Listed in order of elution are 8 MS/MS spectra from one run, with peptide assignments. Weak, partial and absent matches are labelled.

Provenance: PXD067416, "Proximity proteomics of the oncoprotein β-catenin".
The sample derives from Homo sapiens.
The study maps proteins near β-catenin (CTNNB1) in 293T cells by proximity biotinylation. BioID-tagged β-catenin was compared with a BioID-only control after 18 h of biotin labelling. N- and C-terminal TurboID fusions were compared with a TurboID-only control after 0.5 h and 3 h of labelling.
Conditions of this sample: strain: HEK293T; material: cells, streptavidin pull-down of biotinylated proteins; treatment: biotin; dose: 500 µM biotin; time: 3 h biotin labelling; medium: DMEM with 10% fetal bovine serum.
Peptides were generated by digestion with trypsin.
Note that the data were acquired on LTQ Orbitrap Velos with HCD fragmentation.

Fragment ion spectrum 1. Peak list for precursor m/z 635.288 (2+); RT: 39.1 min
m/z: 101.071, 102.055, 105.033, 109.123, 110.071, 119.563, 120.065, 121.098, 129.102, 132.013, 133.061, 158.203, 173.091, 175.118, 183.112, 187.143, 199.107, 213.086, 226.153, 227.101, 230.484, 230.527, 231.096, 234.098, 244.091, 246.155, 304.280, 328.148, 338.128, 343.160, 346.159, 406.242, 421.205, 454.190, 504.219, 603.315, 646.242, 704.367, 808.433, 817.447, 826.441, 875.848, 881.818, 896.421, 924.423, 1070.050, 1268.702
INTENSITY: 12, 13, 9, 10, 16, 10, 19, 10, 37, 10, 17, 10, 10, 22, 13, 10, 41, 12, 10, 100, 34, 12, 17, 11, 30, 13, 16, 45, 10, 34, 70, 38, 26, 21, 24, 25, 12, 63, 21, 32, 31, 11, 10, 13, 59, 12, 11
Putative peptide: TEDGDWYGKAK
Confidence: 60%
Neutral mass: 1268.561 Da
Assigned peaks: 102.055 [imm(E)], 129.102 [y1-H2O], 213.086 [b2-H2O], 231.096 [b2], 924.423 [y8]

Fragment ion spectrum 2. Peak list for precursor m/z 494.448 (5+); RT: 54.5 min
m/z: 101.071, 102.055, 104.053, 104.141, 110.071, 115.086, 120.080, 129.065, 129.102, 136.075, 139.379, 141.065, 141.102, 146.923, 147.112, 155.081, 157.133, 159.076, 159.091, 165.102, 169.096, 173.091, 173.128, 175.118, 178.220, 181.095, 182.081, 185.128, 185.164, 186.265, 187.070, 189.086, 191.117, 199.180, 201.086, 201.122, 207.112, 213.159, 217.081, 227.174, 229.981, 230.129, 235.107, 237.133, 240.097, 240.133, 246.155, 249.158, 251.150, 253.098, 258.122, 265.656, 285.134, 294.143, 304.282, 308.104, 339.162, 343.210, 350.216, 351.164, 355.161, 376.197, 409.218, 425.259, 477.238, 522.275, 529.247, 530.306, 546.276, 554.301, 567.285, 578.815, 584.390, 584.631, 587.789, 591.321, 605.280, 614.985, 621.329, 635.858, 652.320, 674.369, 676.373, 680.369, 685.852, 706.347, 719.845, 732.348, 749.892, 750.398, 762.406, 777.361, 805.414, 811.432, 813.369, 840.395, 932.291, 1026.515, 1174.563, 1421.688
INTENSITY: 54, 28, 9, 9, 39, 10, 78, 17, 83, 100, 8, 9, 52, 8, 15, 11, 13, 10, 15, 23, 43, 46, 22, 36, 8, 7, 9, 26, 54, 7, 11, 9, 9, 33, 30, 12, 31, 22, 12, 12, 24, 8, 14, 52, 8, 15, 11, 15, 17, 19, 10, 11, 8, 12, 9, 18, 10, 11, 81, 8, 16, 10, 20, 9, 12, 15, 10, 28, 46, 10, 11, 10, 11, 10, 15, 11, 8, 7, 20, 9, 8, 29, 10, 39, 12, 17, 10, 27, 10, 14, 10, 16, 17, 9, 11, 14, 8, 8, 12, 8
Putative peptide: VHLPTQPAADTYSEFHKHYAR
Confidence: 99%
Theoretical neutral mass: 2467.2033 Da
Neutral mass: 2467.204 Da
Assigned peaks: 101.071 [imm(Q)], 102.055 [imm(E)], 110.071 [imm(H)], 120.080 [imm(F)], 136.075 [imm(Y)], 175.118 [y1], 237.133 [b2], 240.133 [internal-PAA], 246.155 [y2], 265.656 [b5-H2O(2+)], 350.216 [b3], 355.161 [internal-PAAD], 409.218 [y3], 529.247 [y4-NH3], 530.306 [b5-H2O], 546.276 [y4], 587.789 [y9(2+)], 674.369 [y5], 676.373 [b6], 719.845 [y11(2+)], 777.361 [y12(2+)], 811.432 [y6], 1174.563 [y9]

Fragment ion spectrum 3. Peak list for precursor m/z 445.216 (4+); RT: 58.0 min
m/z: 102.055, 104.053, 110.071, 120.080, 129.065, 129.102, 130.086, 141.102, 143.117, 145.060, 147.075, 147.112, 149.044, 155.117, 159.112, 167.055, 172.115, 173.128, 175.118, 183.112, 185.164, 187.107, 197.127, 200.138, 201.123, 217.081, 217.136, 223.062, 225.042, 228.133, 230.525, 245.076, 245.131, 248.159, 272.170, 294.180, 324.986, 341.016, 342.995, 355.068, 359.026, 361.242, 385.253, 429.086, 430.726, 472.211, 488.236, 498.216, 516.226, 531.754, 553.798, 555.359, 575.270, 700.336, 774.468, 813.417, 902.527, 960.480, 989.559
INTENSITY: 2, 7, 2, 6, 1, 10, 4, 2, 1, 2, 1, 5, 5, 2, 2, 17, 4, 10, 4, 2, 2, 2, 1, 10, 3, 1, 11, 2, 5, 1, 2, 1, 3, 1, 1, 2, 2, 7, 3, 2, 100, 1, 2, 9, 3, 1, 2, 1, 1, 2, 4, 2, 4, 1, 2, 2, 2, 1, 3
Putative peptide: SGWGELSASTEWKDPK
Confidence: 60%
Neutral mass: 1776.835 Da
Assigned peaks: 102.055 [imm(E)], 129.102 [y1-H2O], 130.086 [y1-NH3], 145.060 [b2], 147.112 [y1]

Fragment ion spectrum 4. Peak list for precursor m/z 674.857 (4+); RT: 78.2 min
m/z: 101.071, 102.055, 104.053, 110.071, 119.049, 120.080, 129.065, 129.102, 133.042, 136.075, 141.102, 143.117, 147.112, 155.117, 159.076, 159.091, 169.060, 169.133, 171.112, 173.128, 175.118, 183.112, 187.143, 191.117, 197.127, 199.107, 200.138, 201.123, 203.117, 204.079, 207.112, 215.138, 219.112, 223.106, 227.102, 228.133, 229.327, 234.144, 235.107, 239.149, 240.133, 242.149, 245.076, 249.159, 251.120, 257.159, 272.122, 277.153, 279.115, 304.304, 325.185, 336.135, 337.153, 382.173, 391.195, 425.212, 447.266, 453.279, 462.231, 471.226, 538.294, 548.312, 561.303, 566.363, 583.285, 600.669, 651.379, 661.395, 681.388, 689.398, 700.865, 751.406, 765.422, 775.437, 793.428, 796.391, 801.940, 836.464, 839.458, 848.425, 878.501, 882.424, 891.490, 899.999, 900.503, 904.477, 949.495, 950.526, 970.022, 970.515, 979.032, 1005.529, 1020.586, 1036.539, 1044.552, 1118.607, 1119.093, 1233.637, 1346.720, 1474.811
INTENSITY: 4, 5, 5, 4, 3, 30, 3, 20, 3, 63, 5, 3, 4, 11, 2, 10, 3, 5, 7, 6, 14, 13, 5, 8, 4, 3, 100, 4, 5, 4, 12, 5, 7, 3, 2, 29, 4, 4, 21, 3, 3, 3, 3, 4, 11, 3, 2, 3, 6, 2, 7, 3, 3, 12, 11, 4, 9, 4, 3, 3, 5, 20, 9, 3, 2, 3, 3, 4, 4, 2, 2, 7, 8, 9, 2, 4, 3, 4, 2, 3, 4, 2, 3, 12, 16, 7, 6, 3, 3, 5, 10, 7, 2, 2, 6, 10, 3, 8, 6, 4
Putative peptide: NIYAFMGTPVQKLDLTENLTGSKR
Confidence: 99%
Theoretical neutral mass: 2695.4003 Da
Neutral mass: 2695.399 Da
Assigned peaks: 101.071 [imm(Q)], 102.055 [imm(E)], 104.053 [imm(M)], 120.080 [imm(F)], 136.075 [imm(Y)], 159.076 [internal-GT], 169.133 [internal-PV-CO], 171.112 [internal-TP-CO], 175.118 [y1], 187.143 [internal-LT-CO], 191.117 [internal-AF-CO], 197.127 [internal-PV], 199.107 [internal-TP], 200.138 [a2], 207.112 [internal-YA-CO], 215.138 [internal-LT], 219.112 [internal-AF], 228.133 [b2], 235.107 [internal-YA], 249.159 [internal-IY-CO], 251.120 [internal-FM-CO], 257.159 [internal-QK], 277.153 [internal-IY], 279.115 [internal-FM], 325.185 [internal-PVQ], 336.135 [internal-FMG], 382.173 [internal-YAF], 391.195 [b3], 447.266 [y4], 453.279 [internal-PVQK], 462.231 [b4], 548.312 [y5], 566.363 [internal-PVQKL], 661.395 [y6], 681.388 [internal-PVQKLD], 775.437 [y7], 793.428 [y14-NH3(2+)], 801.940 [y14(2+)], 891.490 [y16-NH3(2+)], 899.999 [y16(2+)], 900.503 [y16(2+)+i], 904.477 [y8], 950.526 [y17(2+)], 970.022 [y18-H2O(2+)], 970.515 [y18-NH3(2+)], 979.032 [y18(2+)], 1005.529 [y9], 1044.552 [y19(2+)], 1118.607 [y10], 1233.637 [y11], 1346.720 [y12], 1474.811 [y13]

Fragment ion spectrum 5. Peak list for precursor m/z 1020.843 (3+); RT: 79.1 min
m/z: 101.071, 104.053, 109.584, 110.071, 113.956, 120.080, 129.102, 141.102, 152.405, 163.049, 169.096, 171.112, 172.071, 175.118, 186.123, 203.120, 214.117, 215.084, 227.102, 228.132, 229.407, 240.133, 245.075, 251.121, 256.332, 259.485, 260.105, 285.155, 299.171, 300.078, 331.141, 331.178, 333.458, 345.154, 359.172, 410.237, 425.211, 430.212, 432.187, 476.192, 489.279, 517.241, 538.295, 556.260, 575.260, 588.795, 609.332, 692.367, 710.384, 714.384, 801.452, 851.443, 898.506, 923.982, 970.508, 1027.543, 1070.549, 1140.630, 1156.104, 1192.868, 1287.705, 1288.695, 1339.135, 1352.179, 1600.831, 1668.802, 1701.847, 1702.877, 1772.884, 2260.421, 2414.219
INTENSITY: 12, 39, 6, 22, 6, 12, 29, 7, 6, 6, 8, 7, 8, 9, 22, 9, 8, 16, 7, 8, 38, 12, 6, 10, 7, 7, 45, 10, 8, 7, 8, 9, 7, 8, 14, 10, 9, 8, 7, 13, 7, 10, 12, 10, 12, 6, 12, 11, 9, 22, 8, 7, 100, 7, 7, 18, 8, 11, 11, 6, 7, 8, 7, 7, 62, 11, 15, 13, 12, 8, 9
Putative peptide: GAMVASFSPAAGQLATPESFIEPPSKTAAAR
Confidence: 90%
Theoretical neutral mass: 3059.5386 Da
Neutral mass: 3059.507 Da
Assigned peaks: 101.071 [a2], 104.053 [imm(M)], 120.080 [imm(F)], 141.102 [internal-PA-CO], 169.096 [internal-PA], 171.112 [internal-VA], 175.118 [y1], 214.117 [internal-AAA], 227.102 [internal-PE], 240.133 [internal-PAA], 260.105 [b3], 299.171 [internal-GQL], 331.178 [a4], 359.172 [b4], 410.237 [internal-PPSK], 425.211 [internal-PAAGQ], 430.212 [b5], 489.279 [y5], 517.241 [b6], 538.295 [internal-PAAGQL], 801.452 [y8], 851.443 [y16(2+)], 898.506 [y9], 1027.543 [y10], 1140.630 [y11], 1287.705 [y12], 1288.695 [y12+i], 1600.831 [y15], 1668.802 [b18-H2O], 1701.847 [y16], 1702.877 [y16+i], 1772.884 [y17]

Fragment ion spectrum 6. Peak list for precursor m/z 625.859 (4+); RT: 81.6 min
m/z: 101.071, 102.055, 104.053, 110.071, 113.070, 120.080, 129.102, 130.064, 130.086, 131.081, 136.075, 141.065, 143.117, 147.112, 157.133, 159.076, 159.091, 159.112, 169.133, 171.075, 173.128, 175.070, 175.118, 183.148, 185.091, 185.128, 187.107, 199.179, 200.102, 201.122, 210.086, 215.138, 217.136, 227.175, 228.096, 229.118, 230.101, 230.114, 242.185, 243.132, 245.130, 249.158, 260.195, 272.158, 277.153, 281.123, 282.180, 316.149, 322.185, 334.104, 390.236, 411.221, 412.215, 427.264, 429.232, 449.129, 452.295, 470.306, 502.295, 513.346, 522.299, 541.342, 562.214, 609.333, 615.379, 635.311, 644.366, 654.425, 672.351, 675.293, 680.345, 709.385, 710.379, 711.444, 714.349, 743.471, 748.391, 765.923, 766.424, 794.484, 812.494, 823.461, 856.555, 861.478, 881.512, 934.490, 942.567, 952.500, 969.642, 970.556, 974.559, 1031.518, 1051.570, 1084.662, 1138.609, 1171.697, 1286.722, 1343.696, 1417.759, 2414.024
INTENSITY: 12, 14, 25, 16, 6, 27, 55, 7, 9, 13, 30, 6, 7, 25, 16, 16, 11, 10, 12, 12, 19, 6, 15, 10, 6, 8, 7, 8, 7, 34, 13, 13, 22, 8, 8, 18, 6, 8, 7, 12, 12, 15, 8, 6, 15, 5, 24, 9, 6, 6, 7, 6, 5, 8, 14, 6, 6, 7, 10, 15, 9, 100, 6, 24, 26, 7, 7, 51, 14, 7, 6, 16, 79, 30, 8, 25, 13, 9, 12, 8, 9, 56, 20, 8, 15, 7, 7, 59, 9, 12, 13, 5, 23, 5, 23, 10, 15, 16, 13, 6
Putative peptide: RLLSAIGTSAIMDSDLLKLNQLK
Confidence: 99%
Theoretical neutral mass: 2499.4094 Da
Neutral mass: 2499.407 Da
Assigned peaks: 101.071 [imm(Q)], 104.053 [imm(M)], 129.102 [y1-H2O], 130.086 [y1-NH3], 147.112 [y1], 242.185 [y2-H2O], 260.195 [y2], 272.158 [internal-LSA], 316.149 [internal-SDL], 334.104 [internal-MDS], 429.232 [internal-SDLL], 449.129 [internal-MDSD], 452.295 [b4-H2O], 470.306 [b4], 502.295 [y4], 513.346 [a5], 541.342 [b5], 615.379 [y5], 654.425 [b6], 709.385 [y12(2+)], 711.444 [b7], 743.471 [y6], 765.923 [y13(2+)], 766.424 [y13(2+)+i], 794.484 [b8-H2O], 812.494 [b8], 856.555 [y7], 881.512 [b9-H2O], 942.567 [a10], 969.642 [y8], 970.556 [b10], 1084.662 [y9], 1171.697 [y10], 1286.722 [y11], 1417.759 [y12]

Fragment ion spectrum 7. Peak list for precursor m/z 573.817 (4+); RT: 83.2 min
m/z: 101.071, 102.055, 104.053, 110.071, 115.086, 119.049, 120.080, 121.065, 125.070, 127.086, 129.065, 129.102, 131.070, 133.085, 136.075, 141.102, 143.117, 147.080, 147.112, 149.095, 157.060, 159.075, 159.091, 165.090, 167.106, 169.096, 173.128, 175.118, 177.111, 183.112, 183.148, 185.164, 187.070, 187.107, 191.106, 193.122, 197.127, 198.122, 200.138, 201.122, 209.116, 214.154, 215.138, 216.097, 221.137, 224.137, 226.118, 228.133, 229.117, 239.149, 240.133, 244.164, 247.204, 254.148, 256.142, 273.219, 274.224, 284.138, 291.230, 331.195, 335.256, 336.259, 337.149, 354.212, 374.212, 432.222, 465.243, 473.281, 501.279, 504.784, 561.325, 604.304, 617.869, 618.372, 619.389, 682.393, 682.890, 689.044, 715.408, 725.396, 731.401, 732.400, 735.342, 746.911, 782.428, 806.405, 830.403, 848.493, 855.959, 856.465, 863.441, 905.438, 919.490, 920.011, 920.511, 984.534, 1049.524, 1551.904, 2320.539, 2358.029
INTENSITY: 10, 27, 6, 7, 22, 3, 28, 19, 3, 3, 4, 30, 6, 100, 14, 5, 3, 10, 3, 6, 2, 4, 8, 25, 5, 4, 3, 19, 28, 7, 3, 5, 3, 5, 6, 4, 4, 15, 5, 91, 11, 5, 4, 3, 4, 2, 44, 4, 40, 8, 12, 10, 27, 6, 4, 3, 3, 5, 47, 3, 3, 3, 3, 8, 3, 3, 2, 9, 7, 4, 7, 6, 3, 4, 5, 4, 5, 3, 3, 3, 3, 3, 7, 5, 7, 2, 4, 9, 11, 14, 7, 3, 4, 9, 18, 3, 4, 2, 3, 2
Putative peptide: VEPQKFAEELIHRLEAVQR
Confidence: 99%
Theoretical neutral mass: 2291.2386 Da
Neutral mass: 2291.239 Da
Assigned peaks: 101.071 [imm(Q)], 102.055 [imm(E)], 110.071 [imm(H)], 120.080 [imm(F)], 175.118 [y1], 201.122 [a2], 229.117 [b2], 354.212 [internal-PQK], 465.243 [b8(2+)], 473.281 [y4], 501.279 [internal-PQKF], 504.784 [y8(2+)], 561.325 [y9(2+)], 617.869 [y10(2+)], 618.372 [y10(2+)+i], 682.393 [y11(2+)], 682.890 [y11(2+)+i], 715.408 [y6], 746.911 [y12(2+)], 782.428 [y13(2+)], 855.959 [y14(2+)], 856.465 [y14(2+)+i], 920.011 [y15(2+)], 920.511 [y15(2+)+i]

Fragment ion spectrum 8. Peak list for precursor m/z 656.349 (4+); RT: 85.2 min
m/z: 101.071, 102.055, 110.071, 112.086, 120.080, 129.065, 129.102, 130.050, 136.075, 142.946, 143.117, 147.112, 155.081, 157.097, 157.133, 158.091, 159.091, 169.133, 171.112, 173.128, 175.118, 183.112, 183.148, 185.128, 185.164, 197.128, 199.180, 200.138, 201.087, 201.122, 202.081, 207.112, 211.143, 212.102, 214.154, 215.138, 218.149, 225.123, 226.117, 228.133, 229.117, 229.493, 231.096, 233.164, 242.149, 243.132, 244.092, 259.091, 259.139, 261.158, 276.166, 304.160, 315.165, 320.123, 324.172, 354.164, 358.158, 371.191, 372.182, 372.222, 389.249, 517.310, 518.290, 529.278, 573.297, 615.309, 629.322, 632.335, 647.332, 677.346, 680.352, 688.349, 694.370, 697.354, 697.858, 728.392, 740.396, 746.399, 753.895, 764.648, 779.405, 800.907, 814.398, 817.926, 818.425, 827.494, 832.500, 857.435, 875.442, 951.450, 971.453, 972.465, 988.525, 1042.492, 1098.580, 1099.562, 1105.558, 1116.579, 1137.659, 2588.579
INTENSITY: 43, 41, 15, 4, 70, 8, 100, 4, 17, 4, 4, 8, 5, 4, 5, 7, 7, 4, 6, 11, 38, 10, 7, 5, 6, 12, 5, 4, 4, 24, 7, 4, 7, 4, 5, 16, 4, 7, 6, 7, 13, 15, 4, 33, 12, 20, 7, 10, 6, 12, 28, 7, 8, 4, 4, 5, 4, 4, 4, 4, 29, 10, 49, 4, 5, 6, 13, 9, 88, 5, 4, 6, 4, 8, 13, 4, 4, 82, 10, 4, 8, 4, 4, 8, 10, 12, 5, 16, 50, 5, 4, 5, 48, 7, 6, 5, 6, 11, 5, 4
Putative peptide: LFKQDFGDKINSLQLEVEELTR
Confidence: 99%
Theoretical neutral mass: 2621.3701 Da
Neutral mass: 2621.367 Da
Assigned peaks: 101.071 [imm(Q)], 102.055 [imm(E)], 112.086 [imm(R-NH3)], 120.080 [imm(F)], 158.091 [y1-NH3], 173.128 [internal-SL-CO], 175.118 [y1], 183.112 [internal-SL-H2O], 197.128 [internal-LT-H2O], 200.138 [internal-IN-CO], 201.122 [internal-SL], 202.081 [internal-NS], 214.154 [internal-LQ-CO], 215.138 [internal-LT], 225.123 [internal-LE-H2O], 228.133 [internal-IN], 229.117 [internal-EV], 231.096 [internal-EE-CO], 233.164 [a2], 242.149 [internal-LQ], 243.132 [internal-LE], 244.092 [internal-QD], 259.091 [internal-EE], 259.139 [y2-NH3], 261.158 [b2], 276.166 [y2], 315.165 [y5-H2O(2+)], 320.123 [internal-DFG], 324.172 [y5(2+)], 358.158 [internal-EVE], 371.191 [internal-QLE], 372.182 [internal-KQD], 372.222 [b3-NH3], 389.249 [b3], 517.310 [b4], 518.290 [y4], 629.322 [y5-H2O], 632.335 [b5], 647.332 [y5], 688.349 [b12-H2O(2+)], 697.354 [b12(2+)], 697.858 [b12(2+)+i], 728.392 [y6-H2O], 746.399 [y6], 753.895 [b13(2+)], 779.405 [b6], 817.926 [b14(2+)], 818.425 [b14(2+)+i], 857.435 [y7-H2O], 875.442 [y7], 951.450 [b8], 988.525 [y8], 1098.580 [y9-H2O], 1099.562 [y9-NH3], 1116.579 [y9]